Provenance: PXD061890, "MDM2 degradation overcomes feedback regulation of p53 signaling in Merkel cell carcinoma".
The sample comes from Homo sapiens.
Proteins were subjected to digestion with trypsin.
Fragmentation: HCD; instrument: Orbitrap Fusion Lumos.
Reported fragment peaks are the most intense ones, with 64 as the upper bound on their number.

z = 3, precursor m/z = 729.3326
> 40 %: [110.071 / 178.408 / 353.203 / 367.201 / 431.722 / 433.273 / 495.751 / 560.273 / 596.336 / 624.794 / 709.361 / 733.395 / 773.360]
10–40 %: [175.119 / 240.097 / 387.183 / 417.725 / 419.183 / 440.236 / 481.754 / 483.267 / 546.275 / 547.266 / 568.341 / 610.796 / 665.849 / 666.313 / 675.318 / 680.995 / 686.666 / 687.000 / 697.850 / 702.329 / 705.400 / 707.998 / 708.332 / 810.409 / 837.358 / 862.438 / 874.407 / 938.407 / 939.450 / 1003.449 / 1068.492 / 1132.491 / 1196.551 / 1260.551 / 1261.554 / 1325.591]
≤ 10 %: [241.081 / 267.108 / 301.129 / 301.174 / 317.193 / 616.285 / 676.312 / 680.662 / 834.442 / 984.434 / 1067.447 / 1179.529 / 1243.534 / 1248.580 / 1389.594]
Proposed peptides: {"[TMTpro]-QYHEQEETPEM[Oxidation]M[Oxidation]AAR": 0.99}
Modified residues: a TMTpro tag on the N-terminus, oxidation on M11 and oxidation on M12; Elemental formula: C84[13C]7H141N23[15N]2O33S2; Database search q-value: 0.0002; Measured neutral mass: 2184.976 Da
Fragment annotation: [(110.071, "imm. H"), (175.119, "y1"), (267.108, "HE internal"), (301.129, "YH internal"), (317.193, "y3"), (367.201, "b3++"), (387.183, "y7-CH4SO++"), (419.183, "y7++"), (431.722, "b4++"), (433.273, "b1"), (495.751, "b5++"), (547.266, "y5-CH4SO"), (560.273, "b6++"), (568.341, "a2"), (596.336, "b2"), (616.285, "b7-NH3++"), (624.794, "b7++"), (666.313, "b8-H2O++"), (675.318, "b8++"), (676.312, "y6-CH4SO"), (705.400, "a3"), (707.998, "precursor-CH4SO+++"), (733.395, "b3"), (773.360, "y7-CH4SO"), (834.442, "a4"), (837.358, "y7"), (862.438, "b4"), (874.407, "y8-CH4SO"), (938.407, "y8"), (1003.449, "y9-CH4SO"), (1067.447, "y9"), (1132.491, "y10-CH4SO"), (1248.580, "b7"), (1260.551, "y11-CH4SO"), (1261.554, "y11-CH4SO iso1"), (1389.594, "y12-CH4SO")]